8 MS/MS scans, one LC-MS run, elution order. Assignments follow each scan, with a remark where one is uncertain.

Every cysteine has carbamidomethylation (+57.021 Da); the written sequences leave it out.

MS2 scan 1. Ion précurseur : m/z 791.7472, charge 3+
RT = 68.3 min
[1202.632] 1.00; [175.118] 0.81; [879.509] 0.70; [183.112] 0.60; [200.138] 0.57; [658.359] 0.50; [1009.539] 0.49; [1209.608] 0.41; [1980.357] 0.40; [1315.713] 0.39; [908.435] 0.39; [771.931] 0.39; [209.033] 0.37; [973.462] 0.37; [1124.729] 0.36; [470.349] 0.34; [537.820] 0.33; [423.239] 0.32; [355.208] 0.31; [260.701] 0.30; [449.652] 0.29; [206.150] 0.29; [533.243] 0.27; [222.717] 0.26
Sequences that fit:
1) KAESGEEVAGVLGHELNHVLQR with an M+1 precursor, highly likely, 90%
PTMs: none
Calculated monoisotopic mass: 2371.2244 Da
Bond coverage: 6 of 21
Neutral mass: 2372.220 Da (M+1 peak)
Explained peaks: [(175.118, "y(1)"), (879.509, "y(7)"), (1202.632, "y(10)"), (1315.713, "y(11)"), (658.359, "y(11)++"), (771.931, "y(14)++"), (200.138, "b(2)"), (183.112, "b(2)-NH3"), (1209.608, "b(13)-H2O")]

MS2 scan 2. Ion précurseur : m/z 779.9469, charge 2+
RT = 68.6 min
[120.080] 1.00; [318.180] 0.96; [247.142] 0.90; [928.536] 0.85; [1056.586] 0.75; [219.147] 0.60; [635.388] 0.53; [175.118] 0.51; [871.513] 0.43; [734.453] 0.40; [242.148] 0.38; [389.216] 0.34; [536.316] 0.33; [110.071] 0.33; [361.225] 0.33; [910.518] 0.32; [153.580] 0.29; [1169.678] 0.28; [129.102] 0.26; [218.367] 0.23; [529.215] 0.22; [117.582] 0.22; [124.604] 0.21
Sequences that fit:
1) FVAALQGHVVTFLR with an M+1 precursor, almost certain, 99%
PTMs: none
Calculated monoisotopic mass: 1556.8827 Da
Bond coverage: 10 of 13
Neutral mass: 1557.879 Da (M+1 peak)
Explained peaks: [(175.118, "y(1)"), (536.316, "y(4)"), (635.388, "y(5)"), (734.453, "y(6)"), (871.513, "y(7)"), (928.536, "y(8)"), (1056.586, "y(9)"), (1169.678, "y(10)"), (247.142, "b(2)"), (318.180, "b(3)"), (389.216, "b(4)"), (910.518, "y(8)-H2O"), (219.147, "a(2)"), (361.225, "a(4)"), (242.148, "LQ internal"), (110.071, "Imm-H"), (120.080, "Imm-F")]

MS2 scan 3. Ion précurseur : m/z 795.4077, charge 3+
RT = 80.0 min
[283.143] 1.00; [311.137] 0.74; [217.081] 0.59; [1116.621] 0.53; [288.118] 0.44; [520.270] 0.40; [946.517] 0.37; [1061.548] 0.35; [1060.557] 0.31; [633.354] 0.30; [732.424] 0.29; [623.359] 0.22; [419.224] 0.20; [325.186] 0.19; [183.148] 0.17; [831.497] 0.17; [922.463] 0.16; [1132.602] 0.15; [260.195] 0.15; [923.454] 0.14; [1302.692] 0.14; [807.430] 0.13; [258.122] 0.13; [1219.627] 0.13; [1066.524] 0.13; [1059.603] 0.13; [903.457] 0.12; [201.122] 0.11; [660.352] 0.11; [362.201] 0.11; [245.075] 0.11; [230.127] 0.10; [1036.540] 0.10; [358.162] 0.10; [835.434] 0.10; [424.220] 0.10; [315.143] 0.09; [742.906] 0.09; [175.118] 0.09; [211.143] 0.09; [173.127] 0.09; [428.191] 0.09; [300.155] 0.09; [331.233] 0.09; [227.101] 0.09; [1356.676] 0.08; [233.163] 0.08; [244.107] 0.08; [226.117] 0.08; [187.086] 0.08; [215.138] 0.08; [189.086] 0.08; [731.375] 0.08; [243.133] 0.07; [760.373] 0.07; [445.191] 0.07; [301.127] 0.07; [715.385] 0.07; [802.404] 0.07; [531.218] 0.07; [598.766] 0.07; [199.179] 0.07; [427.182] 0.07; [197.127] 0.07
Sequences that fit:
1) YFLLSTHYHSPLDFSNQALK with an M+3 precursor, highly likely, 90%
PTMs: none
Calculated monoisotopic mass: 2380.1852 Da
Bond coverage: 11 of 19
Neutral mass: 2383.201 Da (M+3 peak)
Explained peaks: [(260.195, "y(2)"), (331.233, "y(3)"), (660.352, "y(6)"), (807.430, "y(7)"), (922.463, "y(8)"), (1132.602, "y(10)"), (1219.627, "y(11)"), (1356.676, "y(12)"), (760.373, "y(13)++"), (311.137, "b(2)"), (424.220, "b(3)"), (283.143, "a(2)")]

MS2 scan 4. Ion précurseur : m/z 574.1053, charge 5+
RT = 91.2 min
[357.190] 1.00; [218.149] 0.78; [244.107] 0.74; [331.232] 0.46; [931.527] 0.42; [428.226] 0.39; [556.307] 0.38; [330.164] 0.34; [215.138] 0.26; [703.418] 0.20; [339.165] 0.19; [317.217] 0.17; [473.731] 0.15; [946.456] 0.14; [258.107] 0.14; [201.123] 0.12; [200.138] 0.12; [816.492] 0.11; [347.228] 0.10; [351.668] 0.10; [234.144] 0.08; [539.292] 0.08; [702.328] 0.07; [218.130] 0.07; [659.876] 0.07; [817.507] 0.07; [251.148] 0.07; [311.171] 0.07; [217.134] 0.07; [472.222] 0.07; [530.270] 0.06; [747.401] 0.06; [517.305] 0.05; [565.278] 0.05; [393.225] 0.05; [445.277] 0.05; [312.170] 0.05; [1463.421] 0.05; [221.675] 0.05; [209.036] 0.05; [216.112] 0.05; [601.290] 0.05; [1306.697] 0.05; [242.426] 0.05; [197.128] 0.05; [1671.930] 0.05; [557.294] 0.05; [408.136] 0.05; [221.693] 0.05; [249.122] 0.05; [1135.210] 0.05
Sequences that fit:
1) TDIAKPLHGLGSGVFEIALPFHGDAFR with an M+1 precursor, highly likely, 90%
PTMs: none
Calculated monoisotopic mass: 2864.4973 Da
Bond coverage: 7 of 26
Neutral mass: 2865.490 Da (M+1 peak)
Explained peaks: [(393.225, "y(3)"), (565.278, "y(5)"), (702.328, "y(6)"), (351.668, "y(6)++"), (946.456, "y(8)"), (473.731, "y(8)++"), (530.270, "y(9)++"), (330.164, "b(3)"), (747.401, "b(15)++")]

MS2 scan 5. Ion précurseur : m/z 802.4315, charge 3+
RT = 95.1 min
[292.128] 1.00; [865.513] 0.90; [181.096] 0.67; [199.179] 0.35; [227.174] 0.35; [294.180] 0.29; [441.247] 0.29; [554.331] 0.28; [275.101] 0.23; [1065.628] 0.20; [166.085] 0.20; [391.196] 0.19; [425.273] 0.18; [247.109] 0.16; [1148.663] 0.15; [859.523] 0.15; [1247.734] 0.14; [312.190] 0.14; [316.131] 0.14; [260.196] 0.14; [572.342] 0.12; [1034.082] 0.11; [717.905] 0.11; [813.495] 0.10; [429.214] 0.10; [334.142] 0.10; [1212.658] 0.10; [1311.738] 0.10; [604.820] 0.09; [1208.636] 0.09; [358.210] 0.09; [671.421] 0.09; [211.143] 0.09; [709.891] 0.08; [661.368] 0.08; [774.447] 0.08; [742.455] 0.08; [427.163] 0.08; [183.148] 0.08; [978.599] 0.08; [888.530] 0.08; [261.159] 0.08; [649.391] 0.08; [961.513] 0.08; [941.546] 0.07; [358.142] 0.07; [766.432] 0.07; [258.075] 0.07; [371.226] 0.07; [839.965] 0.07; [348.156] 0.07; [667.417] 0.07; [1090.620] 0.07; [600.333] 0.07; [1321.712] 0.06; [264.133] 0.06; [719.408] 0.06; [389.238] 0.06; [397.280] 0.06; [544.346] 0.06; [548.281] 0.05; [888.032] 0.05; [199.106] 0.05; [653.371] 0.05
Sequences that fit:
1) ALDPHVSLAGIGGAAMQAAGVQLVR with an M+3 precursor, about even, 40%
2) ALDPHVSLAGIGGAAMQ(+0.98)AAGVQLVR with an M+2 precursor, less likely, 20%
3) another sequence or form, about even, 40%
Neutral mass: 2404.273 Da (M+3 peak)
Explained peaks (best match): [(671.421, "y(6)"), (742.455, "y(7)"), (813.495, "y(8)"), (941.546, "y(9)"), (961.513, "b(10)")]

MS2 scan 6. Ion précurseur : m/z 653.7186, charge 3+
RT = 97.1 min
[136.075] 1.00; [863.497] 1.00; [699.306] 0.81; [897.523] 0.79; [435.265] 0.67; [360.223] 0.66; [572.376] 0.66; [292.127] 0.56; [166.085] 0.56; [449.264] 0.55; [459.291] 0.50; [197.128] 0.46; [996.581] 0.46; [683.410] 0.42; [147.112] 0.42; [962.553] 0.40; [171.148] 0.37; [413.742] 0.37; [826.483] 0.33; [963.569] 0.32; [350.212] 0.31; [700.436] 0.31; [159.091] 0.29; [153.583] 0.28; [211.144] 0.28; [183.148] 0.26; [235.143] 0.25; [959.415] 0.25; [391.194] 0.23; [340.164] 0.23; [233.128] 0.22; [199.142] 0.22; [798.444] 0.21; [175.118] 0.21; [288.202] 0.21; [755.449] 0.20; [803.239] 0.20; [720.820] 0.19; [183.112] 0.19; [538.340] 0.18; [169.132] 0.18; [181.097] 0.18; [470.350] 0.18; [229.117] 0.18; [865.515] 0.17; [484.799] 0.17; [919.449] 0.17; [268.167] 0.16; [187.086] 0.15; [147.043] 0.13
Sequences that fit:
1) VPYKGPLAAVVYQLVGGVK with an M+1 precursor, almost certain, 99%
PTMs: none
Calculated monoisotopic mass: 1957.1401 Da
Bond coverage: 11 of 18
Neutral mass: 1958.134 Da (M+1 peak)
Explained peaks: [(147.112, "y(1)"), (360.223, "y(4)"), (459.291, "y(5)"), (572.376, "y(6)"), (700.436, "y(7)"), (863.497, "y(8)"), (962.553, "y(9)"), (197.128, "b(2)"), (755.449, "b(7)"), (826.483, "b(8)"), (413.742, "b(8)++"), (897.523, "b(9)"), (449.264, "b(9)++"), (996.581, "b(10)"), (683.410, "y(7)-NH3"), (169.132, "a(2)"), (171.148, "VV-CO internal"), (183.148, "PL-CO internal"), (199.142, "VV internal"), (211.144, "PL internal"), (268.167, "GPL internal"), (292.127, "YQ internal"), (391.194, "VYQ internal"), (136.075, "Imm-Y")]

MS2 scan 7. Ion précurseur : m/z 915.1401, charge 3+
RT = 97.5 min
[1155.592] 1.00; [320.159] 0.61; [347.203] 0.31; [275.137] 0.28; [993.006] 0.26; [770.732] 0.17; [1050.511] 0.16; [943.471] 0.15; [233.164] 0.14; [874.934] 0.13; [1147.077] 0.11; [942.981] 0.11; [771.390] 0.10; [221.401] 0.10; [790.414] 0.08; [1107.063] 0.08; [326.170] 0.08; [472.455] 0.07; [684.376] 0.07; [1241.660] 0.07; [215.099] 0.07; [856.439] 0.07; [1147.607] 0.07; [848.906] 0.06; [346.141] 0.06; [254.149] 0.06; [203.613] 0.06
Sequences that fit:
1) TAFIPLDVHGYMRPITALFHDATR with an M+1 precursor, highly likely, 90%
PTMs: none
Calculated monoisotopic mass: 2741.4112 Da
Bond coverage: 10 of 23
Neutral mass: 2742.398 Da (M+1 peak)
Explained peaks: [(347.203, "y(3)"), (1241.660, "y(11)"), (874.934, "y(15)++"), (943.471, "y(16)++"), (993.006, "y(17)++"), (1050.511, "y(18)++"), (1107.063, "y(19)++"), (1155.592, "y(20)++"), (320.159, "b(3)"), (856.439, "b(15)++"), (1147.077, "y(20)-NH3++"), (215.099, "DV internal"), (326.170, "PLD internal")]

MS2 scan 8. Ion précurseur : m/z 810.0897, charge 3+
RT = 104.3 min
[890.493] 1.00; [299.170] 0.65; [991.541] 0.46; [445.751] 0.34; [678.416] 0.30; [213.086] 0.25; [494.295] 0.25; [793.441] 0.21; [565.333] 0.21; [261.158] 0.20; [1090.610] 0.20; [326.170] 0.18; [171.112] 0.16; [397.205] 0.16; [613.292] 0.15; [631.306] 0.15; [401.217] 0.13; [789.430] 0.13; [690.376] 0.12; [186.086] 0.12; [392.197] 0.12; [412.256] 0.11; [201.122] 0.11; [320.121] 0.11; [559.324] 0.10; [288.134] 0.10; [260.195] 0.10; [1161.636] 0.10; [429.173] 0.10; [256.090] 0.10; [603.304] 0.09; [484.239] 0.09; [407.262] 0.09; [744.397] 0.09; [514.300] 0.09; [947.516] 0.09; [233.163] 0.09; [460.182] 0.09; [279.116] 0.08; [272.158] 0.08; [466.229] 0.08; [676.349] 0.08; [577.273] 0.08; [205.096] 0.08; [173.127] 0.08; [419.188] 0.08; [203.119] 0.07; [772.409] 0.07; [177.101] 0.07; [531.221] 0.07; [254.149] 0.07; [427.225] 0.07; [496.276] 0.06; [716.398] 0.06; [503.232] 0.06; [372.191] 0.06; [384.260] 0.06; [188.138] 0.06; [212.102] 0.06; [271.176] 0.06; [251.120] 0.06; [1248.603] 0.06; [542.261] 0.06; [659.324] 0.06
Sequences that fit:
1) IGQLFMVGFDGTAVTPDLASFIK with an M+1 precursor, almost certain, 99%
PTMs: none
Calculated monoisotopic mass: 2426.2556 Da
Bond coverage: 15 of 22
Neutral mass: 2427.247 Da (M+1 peak)
Explained peaks: [(260.195, "y(2)"), (407.262, "y(3)"), (494.295, "y(4)"), (565.333, "y(5)"), (678.416, "y(6)"), (793.441, "y(7)"), (890.493, "y(8)"), (445.751, "y(8)++"), (991.541, "y(9)"), (496.276, "y(9)++"), (1090.610, "y(10)"), (1161.636, "y(11)"), (171.112, "b(2)"), (299.170, "b(3)"), (412.256, "b(4)"), (559.324, "b(5)"), (789.430, "b(7)"), (772.409, "b(7)-NH3"), (1248.603, "b(12)-H2O"), (271.176, "a(3)"), (384.260, "a(4)"), (173.127, "VT-CO internal"), (177.101, "GF-CO internal"), (186.086, "GQ internal"), (201.122, "VT internal"), (205.096, "GF internal"), (213.086, "PD internal"), (233.163, "LF-CO internal"), (251.120, "FM-CO internal"), (254.149, "TAV-H2O internal"), (261.158, "LF internal"), (272.158, "TAV internal"), (279.116, "FM internal"), (288.134, "MVG internal"), (320.121, "GFD internal"), (326.170, "PDL internal"), (392.197, "LFM internal"), (397.205, "PDLA internal"), (419.188, "VGFD internal"), (484.239, "PDLAS internal"), (631.306, "PDLASF internal")]

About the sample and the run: This sample is of Nitrospira moscoviensis origin. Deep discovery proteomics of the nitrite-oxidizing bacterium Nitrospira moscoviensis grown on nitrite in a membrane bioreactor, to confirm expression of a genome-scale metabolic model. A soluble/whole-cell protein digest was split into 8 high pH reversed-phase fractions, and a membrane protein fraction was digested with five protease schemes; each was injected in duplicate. Sample conditions: run type: fraction series; strain: M-1; genome: NZ_CP011801.1; material: cells; medium: NOB mineral salts medium with nitrite; setting: membrane bioreactor, steady state; extract: soluble protein fraction, high pH reversed-phase fractionated; fraction: high pH fraction 8. Proteins were cut into peptides with trypsin. What were the spectra measured on? Q Exactive.